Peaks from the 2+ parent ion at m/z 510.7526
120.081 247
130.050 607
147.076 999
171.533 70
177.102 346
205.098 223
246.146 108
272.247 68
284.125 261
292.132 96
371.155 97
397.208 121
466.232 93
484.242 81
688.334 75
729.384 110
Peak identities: 147.08 (y1 +Q); 246.15 (y2 +V); 729.38 (y7); 205.10 (b2 +GF); 292.13 (b3 +S); 688.33 (b7); 130.05 (y1-NH3); 177.10 (a2); 284.13 (internal PAD); 397.21 (internal PADI); 484.24 (internal PADIS); 120.08 (immonium F)
Best hit: GFSPADISVQ, 99%
Formula: C45H69N11O16 | Explained intensity: 91% | Bond coverage: 5 of 9 | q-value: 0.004 | Neutral mass: 1019.491 Da | Order not shown by the fragments: G1-F2, P4-I7

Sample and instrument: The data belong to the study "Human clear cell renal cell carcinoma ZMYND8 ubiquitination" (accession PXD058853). Species sampled: Homo sapiens. Sample conditions: strain: HEK293T; material: cell lysate immunoprecipitate; genotype: overexpression of tagged ZMYND8, ubiquitin and SPOP. Digestion: trypsin. MS used: LTQ Orbitrap Elite. Peaks come from MaxQuant's processed lists, in which most multiply charged fragments are given as 1+.